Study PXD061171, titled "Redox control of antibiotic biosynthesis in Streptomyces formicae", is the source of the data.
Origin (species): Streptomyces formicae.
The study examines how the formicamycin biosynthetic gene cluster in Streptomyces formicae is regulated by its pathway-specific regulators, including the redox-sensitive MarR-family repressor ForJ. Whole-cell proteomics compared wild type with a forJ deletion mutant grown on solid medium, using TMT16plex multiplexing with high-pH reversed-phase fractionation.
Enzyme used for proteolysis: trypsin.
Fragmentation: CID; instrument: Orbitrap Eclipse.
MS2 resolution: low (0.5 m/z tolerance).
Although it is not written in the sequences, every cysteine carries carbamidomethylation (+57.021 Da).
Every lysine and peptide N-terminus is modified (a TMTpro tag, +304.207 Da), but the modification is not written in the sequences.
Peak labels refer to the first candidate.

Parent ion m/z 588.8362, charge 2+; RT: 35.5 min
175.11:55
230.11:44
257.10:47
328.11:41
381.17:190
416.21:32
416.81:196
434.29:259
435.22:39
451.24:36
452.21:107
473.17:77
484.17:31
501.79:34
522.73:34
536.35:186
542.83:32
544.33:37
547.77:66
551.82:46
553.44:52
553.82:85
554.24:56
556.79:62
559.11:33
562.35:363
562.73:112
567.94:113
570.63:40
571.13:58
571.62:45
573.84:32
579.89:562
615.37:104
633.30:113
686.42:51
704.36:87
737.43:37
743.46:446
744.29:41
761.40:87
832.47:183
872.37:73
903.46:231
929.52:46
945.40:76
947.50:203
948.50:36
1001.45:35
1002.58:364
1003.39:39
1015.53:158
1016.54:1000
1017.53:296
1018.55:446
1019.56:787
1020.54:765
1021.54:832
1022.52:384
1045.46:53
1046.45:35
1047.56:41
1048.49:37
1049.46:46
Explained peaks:
ion	m/z
y1	175.11
y4	416.21
y9	743.46
b1	434.29
b3	562.35
b4	633.30
b5	704.36
b6	761.40
b7	832.47
b8	903.46
b9	1002.58
y2-NH3	257.10
y7 or b4-H2O	615.37
parent-H2O^2	579.89
b1 iso1	435.22
y9 iso1	744.29
b9 iso1	1003.39
Match: EGAAAGAAVR [very high]
Chemical formula: C43[13C]7H86N14[15N]2O16
Calculated monoisotopic mass: 1175.6583 Da
Explained intensity: 30%
Source protein: Sarcosine oxidase alpha subunit (KY5_7305, A0A291QLI4)
Species: Streptomyces formicae